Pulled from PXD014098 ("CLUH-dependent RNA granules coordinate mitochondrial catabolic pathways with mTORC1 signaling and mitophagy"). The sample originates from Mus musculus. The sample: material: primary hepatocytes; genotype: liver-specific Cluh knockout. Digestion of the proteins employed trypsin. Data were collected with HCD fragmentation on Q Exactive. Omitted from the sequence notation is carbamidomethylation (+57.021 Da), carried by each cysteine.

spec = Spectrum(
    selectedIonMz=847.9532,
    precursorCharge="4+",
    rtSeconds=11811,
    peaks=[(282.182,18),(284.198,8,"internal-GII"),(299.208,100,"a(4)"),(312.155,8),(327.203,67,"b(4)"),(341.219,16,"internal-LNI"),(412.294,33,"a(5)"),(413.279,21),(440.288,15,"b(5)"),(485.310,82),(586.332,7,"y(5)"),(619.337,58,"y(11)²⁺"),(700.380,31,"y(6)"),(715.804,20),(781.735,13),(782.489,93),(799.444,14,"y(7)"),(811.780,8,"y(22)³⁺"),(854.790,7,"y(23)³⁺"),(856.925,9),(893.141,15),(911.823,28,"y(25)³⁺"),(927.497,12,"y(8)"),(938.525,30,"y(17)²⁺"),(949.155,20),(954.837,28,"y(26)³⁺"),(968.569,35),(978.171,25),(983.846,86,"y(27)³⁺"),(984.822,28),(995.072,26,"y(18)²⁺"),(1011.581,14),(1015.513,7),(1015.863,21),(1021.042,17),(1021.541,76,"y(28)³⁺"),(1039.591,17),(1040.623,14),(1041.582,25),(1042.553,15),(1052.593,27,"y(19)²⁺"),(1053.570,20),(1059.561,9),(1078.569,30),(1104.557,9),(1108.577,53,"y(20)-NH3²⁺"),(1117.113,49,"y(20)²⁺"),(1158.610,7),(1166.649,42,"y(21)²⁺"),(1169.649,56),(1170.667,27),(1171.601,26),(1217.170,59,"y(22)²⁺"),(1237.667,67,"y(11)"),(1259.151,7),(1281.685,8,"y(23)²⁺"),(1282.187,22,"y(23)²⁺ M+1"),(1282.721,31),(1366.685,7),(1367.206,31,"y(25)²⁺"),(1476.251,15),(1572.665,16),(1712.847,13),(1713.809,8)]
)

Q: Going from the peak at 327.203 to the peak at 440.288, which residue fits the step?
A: The two peaks differ by 113.085; this matches leucine or isoleucine (L/I), residue mass 113.084.

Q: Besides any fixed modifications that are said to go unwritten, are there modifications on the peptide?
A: None to report.

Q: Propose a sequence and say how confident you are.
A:
* GVGIISEGNETVEDIAARLNIPVNQVNPRDAK (confident, 99%)